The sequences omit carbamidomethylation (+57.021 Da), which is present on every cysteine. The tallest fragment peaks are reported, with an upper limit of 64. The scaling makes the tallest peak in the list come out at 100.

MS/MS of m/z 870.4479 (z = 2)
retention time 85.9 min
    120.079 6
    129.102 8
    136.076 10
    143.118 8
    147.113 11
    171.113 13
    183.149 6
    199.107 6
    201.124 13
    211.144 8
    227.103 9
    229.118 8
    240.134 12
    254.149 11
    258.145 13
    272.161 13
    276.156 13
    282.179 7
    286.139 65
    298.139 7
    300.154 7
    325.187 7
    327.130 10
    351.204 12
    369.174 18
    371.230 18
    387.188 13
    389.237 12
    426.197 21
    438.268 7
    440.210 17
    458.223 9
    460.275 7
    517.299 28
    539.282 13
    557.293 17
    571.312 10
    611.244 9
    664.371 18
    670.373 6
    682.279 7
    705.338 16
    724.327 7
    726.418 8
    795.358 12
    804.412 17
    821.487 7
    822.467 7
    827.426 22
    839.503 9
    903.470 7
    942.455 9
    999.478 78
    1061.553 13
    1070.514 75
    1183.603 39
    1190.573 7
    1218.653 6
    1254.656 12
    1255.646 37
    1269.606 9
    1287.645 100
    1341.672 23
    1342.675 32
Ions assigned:
| m/z | ion |
|---|---|
| 147.113 | y1 +K |
| 276.156 | y2 +E |
| 389.237 | y3 +I |
| 460.275 | y4 +A |
| 517.299 | y5 +G |
| 664.371 | y6 +F |
| 827.426 | y7 +Y |
| 942.455 | y8 +D |
| 999.478 | y9 +G |
| 1070.514 | y10 +A |
| 1183.603 | y11 +L |
| 1254.656 | y12 +A |
| 1341.672 | y13 +S |
| 171.113 | b2 +VA |
| 286.139 | b3 +D |
| 557.293 | b6 +LSA |
| 670.373 | b7 +L |
| 129.102 | y1-H2O |
| 371.230 | y3-H2O |
| 539.282 | b6-H2O |
| 143.118 | a2 |
| 258.145 | a3 |
| 201.124 | internal LS |
| 229.118 | internal DL |
| 254.149 | internal LSA-H2O |
| 272.161 | internal LSA |
| 300.154 | internal ADL |
| 387.188 | internal ADLS |
| 120.079 | imm. F |
| 136.076 | imm. Y |
| 1342.675 | y13 iso1 |
Matches:
- VADLSALAGDYFGAIEK (0.99)
Theoretical neutral mass: 1738.8778 Da; Share of listed intensity explained: 58%; Cleavages seen: 15 of 16; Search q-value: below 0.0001; Taxon: Sordaria macrospora; Residues the ladder does not order: V1-A2

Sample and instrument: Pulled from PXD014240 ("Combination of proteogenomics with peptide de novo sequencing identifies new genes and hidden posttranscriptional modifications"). The material is from Sordaria macrospora. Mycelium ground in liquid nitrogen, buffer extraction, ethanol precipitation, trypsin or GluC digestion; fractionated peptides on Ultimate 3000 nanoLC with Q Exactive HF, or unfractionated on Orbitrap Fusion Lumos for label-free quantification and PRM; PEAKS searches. Recorded for this sample: strain: R19027 (wild type); genotype: wild type; genome: PRJNA391581; material: mycelium; time: 7 days; medium: BMM liquid medium; method: trypsin digestion, pH 8. Peptides were produced with trypsin as the protease.